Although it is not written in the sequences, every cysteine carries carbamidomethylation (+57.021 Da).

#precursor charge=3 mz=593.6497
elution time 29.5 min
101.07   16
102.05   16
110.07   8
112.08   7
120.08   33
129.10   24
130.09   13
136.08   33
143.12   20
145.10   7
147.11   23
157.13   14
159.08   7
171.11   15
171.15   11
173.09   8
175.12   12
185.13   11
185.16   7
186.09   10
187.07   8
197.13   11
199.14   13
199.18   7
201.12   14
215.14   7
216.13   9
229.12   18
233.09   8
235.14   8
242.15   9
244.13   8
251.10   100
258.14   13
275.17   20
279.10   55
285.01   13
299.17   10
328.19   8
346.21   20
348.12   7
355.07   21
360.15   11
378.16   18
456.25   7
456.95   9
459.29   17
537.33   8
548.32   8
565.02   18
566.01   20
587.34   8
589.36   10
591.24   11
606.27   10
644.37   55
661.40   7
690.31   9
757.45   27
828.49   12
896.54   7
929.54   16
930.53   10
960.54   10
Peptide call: DYVVEMLTALGQLAGAK
Confidence in the match: very high, 99%
Competing matches: none found
Modifications: none; Cleavages seen: 12 of 16; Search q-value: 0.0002
Ion assignments:
101.07,Q immonium
102.05,E immonium
129.10,y1-18
130.09,y1-17
136.08,Y immonium
143.12,LG-28 internal
145.10,TA-28 internal
147.11,y1
157.13,AL-28 internal
171.11,LG internal
171.15,VV-28 internal
173.09,TA internal
185.13,AL internal
186.09,GQ internal
197.13,LT-18 internal
199.14,VV internal
201.12,y2-17
215.14,LT internal
229.12,VE internal
242.15,QL internal
251.10,a2
258.14,y3-17
275.17,y3
279.10,b2
299.17,LGQ internal
328.19,VVE internal
346.21,y4
360.15,b3-18
378.16,b3
459.29,y5
587.34,y6
606.27,b5
644.37,y7
757.45,y8
828.49,y9
929.54,y10

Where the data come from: Digestion protease: trypsin. Setup: Q Exactive HF, HCD.